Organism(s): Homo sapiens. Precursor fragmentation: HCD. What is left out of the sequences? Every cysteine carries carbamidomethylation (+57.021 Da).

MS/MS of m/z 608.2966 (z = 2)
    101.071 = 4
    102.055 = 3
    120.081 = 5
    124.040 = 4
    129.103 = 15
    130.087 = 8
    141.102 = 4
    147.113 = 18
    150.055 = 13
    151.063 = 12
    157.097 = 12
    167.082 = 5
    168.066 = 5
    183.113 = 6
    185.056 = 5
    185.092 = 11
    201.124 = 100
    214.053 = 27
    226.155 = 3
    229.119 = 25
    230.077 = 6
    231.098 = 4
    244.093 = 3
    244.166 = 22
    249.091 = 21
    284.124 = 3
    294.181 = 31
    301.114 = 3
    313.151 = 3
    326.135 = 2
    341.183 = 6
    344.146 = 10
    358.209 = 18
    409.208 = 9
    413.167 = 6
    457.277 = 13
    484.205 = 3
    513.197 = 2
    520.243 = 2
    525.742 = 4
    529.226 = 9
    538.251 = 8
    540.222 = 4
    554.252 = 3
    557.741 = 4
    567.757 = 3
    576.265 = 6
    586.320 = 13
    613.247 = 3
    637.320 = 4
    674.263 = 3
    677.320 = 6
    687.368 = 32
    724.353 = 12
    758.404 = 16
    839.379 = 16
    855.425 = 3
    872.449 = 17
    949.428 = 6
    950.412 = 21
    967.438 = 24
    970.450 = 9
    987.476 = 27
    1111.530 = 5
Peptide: DLDNATEVNPK
Reliability: confident
PTMs: none
Elemental formula: C50H82N14O21
Calculated monoisotopic mass: 1214.5779 Da
Precursor mass error: +0.6 ppm
Backbone bonds with an ion: 9 of 10
Source protein: Sciellin (SCEL, O95171)
Position in protein: 349-359
Peak labels: 102.055 [E immonium], 129.103 [y1-H2O], 130.087 [y1-NH3], 147.113 [y1], 201.124 [a2], 226.155 [y2-H2O], 229.119 [b2], 230.077 [DN internal], 231.098 [TE internal], 244.166 [y2], 301.114 [DNA internal], 326.135 [b3-H2O], 341.183 [y3-NH3], 344.146 [b3], 358.209 [y3], 457.277 [y4], 529.226 [b5], 586.320 [y5], 613.247 [b6-NH3], 687.368 [y6], 758.404 [y7], 855.425 [y8-NH3], 872.449 [y8], 970.450 [y9-NH3], 987.476 [y9]